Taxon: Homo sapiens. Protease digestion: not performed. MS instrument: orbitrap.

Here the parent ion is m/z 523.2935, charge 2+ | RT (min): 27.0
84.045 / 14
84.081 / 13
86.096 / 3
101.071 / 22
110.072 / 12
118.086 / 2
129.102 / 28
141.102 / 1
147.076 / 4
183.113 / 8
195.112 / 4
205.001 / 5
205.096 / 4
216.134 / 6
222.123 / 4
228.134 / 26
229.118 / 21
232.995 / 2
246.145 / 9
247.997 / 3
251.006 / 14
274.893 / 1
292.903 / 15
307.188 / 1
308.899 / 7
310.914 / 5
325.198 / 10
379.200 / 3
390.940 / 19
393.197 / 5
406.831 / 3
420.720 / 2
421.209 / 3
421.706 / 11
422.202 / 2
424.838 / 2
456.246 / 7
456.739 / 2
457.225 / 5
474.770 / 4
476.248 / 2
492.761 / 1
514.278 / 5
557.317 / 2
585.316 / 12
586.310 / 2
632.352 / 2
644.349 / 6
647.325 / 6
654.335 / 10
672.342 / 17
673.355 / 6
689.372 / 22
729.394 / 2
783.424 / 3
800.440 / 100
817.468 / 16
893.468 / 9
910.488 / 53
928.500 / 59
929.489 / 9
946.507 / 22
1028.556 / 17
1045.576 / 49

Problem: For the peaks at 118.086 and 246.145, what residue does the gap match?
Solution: Here the gap is 128.059, a match for glutamine (Q) with its residue mass of 128.059.

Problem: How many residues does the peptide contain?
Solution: 9 residues long.

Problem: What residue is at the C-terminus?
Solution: The residue is valine (V).

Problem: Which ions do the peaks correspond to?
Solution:
118.09,y1+ +V
246.15,y2+ +Q
325.20,b3+ +APR
585.32,b5+ +PY
672.34,b6+ +S
800.44,b7+ +K
928.50,b8+ +Q
228.13,y2-H2O+
229.12,y2-NH3+
307.19,b3-H2O+
654.34,b6-H2O+
910.49,b8-H2O+
141.10,a2+
557.32,a5+
644.35,a6+
1045.58,prec+
216.13,internal SK
379.20,internal YSK
476.25,internal PYSK
514.28,internal PRPY
84.05,immonium Q-NH3
84.08,immonium K-NH3
101.07,immonium Q

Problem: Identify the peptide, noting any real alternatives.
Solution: APRPYSKQV
Match probability: 99%

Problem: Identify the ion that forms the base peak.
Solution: The annotation at m/z 800.440 is b7+, which stands for the first 7 residues (APRPYSK), charge 1+.

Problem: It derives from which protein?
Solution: Disintegrin and metalloproteinase domain-containing protein 9 (ADAM9, Q13443), residues 58 to 66.